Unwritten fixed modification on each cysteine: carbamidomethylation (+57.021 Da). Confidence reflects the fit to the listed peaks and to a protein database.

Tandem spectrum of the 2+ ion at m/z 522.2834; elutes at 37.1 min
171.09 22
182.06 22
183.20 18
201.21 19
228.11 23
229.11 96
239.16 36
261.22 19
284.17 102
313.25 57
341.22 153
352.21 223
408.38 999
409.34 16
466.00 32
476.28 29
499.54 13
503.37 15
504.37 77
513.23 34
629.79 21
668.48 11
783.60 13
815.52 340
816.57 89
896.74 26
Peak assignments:
261.22  y(2)
815.52  y(7)
408.38  y(7)++
466.00  y(8)++
229.11  b(2)
896.74  b(8)
201.21  a(2)
816.57  y(7) iso1
Assignment: IDPSKLELE - 99%
PTMs: none | Monoisotopic mass: 1042.5546 Da | Share of listed intensity explained: 65% | Source protein: Small ribosomal subunit protein uS5 (rpsE, P21467) | Species: Bacillus subtilis | Observed mass: 1042.552 Da | Termini: one end was not made by the enzyme

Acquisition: Sample: Bacillus subtilis subsp. subtilis str. 168. Enzymatic digestion was performed using trypsin. MS2 fragmentation method: CID. Fragment tolerance: 0.5 m/z.